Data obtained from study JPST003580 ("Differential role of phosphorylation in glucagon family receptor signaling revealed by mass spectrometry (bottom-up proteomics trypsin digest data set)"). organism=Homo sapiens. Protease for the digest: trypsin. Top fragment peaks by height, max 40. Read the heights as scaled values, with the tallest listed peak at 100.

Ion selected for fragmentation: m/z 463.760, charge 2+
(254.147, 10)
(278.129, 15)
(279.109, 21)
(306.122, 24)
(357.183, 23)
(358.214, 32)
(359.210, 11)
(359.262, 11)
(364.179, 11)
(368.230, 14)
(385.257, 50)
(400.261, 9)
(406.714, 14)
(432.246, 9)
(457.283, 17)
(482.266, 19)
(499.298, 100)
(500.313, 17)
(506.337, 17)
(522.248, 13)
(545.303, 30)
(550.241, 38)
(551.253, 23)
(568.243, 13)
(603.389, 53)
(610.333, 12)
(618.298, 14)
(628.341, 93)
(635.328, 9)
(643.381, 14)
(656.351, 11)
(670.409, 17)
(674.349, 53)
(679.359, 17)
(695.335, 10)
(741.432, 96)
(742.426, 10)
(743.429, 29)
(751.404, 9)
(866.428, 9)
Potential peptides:
- ANLENPIR (85%)
Calculated mass: 925.4981 Da | Share of listed intensity explained: 38% | Order not fixed by the main ion series: A1-N2, P6-R8
Assigned peaks:
368.230  y3-NH3+
385.257  y3+
482.266  y4-NH3+
499.298  y4+
610.333  y5-H2O+
628.341  y5+
741.432  y6+